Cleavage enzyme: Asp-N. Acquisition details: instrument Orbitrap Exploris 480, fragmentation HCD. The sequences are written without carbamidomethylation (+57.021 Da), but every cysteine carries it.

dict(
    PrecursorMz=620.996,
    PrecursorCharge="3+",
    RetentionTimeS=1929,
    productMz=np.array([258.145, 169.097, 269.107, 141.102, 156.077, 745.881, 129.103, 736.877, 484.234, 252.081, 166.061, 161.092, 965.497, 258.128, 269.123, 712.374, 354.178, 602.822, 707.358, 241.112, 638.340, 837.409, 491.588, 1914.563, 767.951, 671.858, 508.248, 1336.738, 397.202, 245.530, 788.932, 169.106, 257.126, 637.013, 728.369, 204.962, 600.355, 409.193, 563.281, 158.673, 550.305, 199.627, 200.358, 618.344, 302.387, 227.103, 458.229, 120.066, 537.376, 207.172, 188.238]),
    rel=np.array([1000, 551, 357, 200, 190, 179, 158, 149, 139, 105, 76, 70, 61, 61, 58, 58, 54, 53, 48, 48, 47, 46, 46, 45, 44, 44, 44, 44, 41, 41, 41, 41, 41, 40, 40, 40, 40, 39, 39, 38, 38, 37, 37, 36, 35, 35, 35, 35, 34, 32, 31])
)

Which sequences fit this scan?
MHKSPQQKPAAANTIPAA [high]

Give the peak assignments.
141.102 (int PA-CO), 161.092 (y2+), 169.097 (int PA), 241.112 (a2+), 257.126 (int QQ), 258.145 (y3+), 269.107 (b2+), 354.178 (int PQQ), 397.202 (b3+), 484.234 (b4+), 563.281 (b5-H2O+), 602.822 (b11++), 638.340 (b12++), 736.877 (b14-H2O++), 745.881 (b14++), 837.409 (b7+), 965.497 (b8+)

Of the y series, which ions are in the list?
y2 and y3.

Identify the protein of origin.
Coatomer subunit beta (LOC113506617, A0A7E5WWN3), residues 941 to 958.